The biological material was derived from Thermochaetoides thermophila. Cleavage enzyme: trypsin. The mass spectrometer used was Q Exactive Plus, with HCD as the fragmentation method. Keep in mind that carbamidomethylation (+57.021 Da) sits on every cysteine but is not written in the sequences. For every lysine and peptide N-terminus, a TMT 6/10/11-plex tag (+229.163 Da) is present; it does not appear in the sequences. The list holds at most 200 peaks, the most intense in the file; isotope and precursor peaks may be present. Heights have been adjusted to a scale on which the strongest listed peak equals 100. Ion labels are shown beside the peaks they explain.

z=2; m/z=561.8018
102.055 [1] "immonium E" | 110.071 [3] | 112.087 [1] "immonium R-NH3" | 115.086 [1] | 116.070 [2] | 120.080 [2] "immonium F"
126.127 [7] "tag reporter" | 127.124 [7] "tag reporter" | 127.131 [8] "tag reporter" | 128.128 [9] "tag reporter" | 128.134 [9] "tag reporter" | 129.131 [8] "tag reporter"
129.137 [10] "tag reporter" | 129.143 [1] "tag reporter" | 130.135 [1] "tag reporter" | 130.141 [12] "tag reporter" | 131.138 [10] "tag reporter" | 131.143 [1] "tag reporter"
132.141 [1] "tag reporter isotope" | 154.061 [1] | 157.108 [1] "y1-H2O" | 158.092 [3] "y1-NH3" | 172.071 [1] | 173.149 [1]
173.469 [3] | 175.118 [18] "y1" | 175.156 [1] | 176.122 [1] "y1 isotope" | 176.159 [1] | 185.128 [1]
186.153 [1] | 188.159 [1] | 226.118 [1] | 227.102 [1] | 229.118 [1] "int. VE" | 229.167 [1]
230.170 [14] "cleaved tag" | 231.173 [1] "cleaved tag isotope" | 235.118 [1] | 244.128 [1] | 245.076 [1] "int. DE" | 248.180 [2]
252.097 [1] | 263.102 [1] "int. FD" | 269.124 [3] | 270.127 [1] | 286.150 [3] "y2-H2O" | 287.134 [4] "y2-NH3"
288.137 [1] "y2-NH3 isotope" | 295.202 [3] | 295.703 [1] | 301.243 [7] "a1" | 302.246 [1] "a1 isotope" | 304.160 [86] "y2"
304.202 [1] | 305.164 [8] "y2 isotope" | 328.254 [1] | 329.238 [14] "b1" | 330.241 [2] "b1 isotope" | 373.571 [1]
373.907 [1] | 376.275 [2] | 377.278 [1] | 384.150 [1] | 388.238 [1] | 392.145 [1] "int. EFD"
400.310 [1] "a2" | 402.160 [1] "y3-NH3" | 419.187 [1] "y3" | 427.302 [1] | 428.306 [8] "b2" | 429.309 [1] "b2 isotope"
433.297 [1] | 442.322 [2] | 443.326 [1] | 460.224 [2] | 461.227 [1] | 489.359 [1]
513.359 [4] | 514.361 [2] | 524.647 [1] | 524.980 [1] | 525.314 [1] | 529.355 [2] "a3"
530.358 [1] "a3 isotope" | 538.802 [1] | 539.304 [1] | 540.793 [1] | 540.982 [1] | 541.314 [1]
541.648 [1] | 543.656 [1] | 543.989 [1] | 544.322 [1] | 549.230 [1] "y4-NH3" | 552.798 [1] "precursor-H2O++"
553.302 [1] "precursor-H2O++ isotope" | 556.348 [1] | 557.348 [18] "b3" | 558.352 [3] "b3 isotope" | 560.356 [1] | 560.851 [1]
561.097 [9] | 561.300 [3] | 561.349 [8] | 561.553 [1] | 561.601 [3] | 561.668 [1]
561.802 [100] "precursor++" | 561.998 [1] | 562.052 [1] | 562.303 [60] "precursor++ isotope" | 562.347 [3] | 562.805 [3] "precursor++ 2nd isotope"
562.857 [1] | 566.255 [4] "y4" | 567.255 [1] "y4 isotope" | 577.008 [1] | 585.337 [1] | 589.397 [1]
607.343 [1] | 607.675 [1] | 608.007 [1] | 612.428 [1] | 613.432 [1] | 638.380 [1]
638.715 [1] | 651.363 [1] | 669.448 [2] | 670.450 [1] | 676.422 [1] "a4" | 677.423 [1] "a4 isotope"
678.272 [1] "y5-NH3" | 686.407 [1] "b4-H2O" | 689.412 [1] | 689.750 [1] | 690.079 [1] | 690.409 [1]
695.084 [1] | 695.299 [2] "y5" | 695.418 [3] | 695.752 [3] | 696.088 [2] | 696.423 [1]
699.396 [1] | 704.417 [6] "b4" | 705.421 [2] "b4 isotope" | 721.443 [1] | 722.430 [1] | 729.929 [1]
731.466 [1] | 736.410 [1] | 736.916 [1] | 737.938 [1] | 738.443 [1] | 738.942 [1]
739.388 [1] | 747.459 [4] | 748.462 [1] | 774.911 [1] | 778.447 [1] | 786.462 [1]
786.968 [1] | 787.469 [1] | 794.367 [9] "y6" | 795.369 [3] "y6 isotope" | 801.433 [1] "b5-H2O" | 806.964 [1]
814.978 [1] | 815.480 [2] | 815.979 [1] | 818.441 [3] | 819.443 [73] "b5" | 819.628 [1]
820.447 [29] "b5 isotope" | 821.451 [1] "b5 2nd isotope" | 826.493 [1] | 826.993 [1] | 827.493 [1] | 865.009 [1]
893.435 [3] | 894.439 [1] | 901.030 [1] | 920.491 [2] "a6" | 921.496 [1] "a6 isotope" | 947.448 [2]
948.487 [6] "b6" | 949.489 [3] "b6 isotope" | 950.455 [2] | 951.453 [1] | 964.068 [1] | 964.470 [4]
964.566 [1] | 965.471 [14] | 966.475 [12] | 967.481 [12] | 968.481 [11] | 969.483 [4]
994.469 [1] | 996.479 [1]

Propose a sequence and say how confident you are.
VVEFDER
Certainty: high
Next best: none close

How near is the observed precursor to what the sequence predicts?
From the calculated m/z, 561.8033, an error of -2.6 ppm follows.